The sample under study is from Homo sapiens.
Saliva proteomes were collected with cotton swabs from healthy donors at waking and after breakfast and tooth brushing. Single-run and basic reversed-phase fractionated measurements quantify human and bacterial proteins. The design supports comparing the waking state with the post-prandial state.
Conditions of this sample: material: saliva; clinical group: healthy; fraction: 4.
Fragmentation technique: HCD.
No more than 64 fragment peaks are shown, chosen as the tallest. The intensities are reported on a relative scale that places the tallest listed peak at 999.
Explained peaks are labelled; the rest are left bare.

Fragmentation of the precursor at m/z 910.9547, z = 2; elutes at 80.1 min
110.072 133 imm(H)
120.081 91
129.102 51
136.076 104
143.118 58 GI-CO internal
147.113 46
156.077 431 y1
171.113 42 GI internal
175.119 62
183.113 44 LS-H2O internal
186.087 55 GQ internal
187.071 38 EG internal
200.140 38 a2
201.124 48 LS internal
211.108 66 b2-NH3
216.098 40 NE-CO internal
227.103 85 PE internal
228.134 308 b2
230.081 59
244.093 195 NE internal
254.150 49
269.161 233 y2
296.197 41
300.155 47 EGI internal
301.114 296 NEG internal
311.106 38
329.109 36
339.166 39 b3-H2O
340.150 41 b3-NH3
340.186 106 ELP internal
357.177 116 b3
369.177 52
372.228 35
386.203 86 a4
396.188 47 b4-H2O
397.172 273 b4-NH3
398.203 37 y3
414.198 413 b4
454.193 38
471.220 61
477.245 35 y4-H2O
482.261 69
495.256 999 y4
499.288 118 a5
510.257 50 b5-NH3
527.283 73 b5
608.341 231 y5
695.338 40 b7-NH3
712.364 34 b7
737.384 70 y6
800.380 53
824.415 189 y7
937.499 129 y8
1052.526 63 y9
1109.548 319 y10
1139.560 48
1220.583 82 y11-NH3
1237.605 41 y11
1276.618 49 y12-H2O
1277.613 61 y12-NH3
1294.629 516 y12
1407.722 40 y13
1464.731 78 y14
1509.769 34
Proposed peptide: INEGIGQGDLSELPELH (98%)
Mods: none
Molecular formula: C78H125N21O29
Calculated monoisotopic mass: 1819.8952 Da
Precursor mass error: -0.2 ppm
From protein: Peroxisomal acyl-coenzyme A oxidase 1 (ACOX1, Q15067)
Protein positions: 355-371